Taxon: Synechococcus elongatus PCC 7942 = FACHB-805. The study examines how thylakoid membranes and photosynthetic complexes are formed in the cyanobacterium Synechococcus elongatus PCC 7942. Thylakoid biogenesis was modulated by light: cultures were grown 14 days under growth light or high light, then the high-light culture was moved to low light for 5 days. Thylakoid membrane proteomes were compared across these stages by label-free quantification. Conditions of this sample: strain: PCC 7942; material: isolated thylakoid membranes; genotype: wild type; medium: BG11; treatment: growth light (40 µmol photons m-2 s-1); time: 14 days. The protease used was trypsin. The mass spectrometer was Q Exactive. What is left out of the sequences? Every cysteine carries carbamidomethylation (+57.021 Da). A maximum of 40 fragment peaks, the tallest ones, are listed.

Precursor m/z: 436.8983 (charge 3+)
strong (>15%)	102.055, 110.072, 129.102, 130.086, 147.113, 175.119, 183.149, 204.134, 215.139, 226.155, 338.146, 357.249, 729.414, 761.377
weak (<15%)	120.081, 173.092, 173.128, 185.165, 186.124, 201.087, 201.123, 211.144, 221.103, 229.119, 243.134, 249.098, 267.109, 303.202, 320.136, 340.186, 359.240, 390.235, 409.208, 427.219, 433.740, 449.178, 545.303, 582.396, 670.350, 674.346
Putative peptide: LEAEHPIESVGK
How sure: very high
Precursor error: +0.7 ppm | Share of listed intensity explained: 71% | Backbone bonds with an ion: 7 of 11 | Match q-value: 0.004
Peak labels:
  102.055 imm(E)
  110.072 imm(H)
  129.102 y1-H2O+
  130.086 y1-NH3+
  147.113 y1+
  173.092 int(EA-CO)
  183.149 int(PI-CO)
  186.124 y2-H2O+
  201.087 int(EA)
  204.134 y2+
  211.144 int(PI)
  215.139 a2+
  243.134 b2+
  249.098 int(EH-H2O)
  267.109 int(EH)
  303.202 y3+
  320.136 int(AEH-H2O)
  338.146 int(AEH)
  340.186 int(PIE)
  390.235 y4+
  427.219 int(PIES)
  433.740 y8++
  729.414 y7+